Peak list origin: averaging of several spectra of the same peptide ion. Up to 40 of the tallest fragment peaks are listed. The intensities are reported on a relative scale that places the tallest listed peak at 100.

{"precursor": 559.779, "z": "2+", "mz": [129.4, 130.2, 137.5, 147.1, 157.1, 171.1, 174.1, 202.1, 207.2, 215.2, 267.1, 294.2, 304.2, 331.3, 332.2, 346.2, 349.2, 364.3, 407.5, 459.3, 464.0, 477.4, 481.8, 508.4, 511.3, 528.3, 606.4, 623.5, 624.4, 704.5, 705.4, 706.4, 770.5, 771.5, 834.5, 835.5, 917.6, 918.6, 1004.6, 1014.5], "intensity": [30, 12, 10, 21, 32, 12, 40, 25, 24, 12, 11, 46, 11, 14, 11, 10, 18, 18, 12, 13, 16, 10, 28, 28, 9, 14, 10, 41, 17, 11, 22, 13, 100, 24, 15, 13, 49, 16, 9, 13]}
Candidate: NSFFDTLFK
Confidence: 0.99
Mods: none
Calculated mass: 1117.5444 Da
Bond coverage: 8 of 8
Order taken from the database: none
Peaks accounted for:
147.1: y1
174.1: a2
202.1: b2
294.2: y2
331.3: b3-H2O
349.2: b3
407.5: y3
459.3: y7++
508.4: y4
606.4: y5-NH3
623.5: y5
624.4: y5 iso1
770.5: y6
771.5: y6 iso1
917.6: y7
918.6: y7 iso1
1004.6: y8

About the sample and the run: Organism of origin: Zea mays. Fragmentation was carried out by HCD. Low-resolution MS/MS; allow 0.5 m/z on fragment masses.